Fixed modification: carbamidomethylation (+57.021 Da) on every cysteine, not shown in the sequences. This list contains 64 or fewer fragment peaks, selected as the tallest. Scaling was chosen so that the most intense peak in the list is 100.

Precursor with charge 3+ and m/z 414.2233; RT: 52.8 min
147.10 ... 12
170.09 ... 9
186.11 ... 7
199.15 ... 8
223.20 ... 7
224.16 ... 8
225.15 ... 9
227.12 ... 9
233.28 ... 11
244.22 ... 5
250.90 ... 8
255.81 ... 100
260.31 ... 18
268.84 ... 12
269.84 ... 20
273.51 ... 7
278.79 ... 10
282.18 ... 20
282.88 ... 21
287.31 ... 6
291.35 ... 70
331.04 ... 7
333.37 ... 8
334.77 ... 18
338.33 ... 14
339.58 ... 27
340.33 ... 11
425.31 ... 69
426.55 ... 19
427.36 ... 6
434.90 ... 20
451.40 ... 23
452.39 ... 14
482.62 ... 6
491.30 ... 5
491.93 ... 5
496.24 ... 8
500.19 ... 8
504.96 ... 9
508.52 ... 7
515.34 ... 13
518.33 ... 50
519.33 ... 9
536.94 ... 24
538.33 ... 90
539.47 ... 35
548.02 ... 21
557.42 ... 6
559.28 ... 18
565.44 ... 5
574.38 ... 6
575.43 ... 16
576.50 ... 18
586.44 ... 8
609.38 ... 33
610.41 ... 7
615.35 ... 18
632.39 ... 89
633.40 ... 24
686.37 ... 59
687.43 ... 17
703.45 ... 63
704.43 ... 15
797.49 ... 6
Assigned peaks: 147.10 (y1), 260.31 (y2), 518.33 (y4), 632.39 (y5), 703.45 (y6), 225.15 (b2), 425.31 (b4), 538.33 (b5), 269.84 (b5^2+), 609.38 (b6), 491.30 (b9^2+), 548.02 (b10^2+), 615.35 (y5-NH3), 519.33 (y4 M+1), 539.47 (b5 M+1), 610.41 (b6 M+1), 633.40 (y5 M+1), 704.43 (y6 M+1)
Rank 1: SHSLIANEELK
Conf.: 99%
Modified residues: none; Calculated monoisotopic mass: 1239.6459 Da; Precursor error: +1.7 ppm; Matched intensity: 45%; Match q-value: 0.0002; Organism: Bdellovibrio bacteriovorus; Measured neutral mass: 1239.648 Da

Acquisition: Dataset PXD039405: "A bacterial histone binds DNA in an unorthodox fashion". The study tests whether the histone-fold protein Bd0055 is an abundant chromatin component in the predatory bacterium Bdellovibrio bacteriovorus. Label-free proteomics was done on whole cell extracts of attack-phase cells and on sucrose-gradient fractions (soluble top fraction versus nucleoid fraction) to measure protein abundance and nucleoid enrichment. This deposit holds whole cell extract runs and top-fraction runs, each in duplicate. The enzyme used for digestion was trypsin. The method of fragmentation was CID. Fragments were measured at unit resolution, so match them within 0.5 m/z.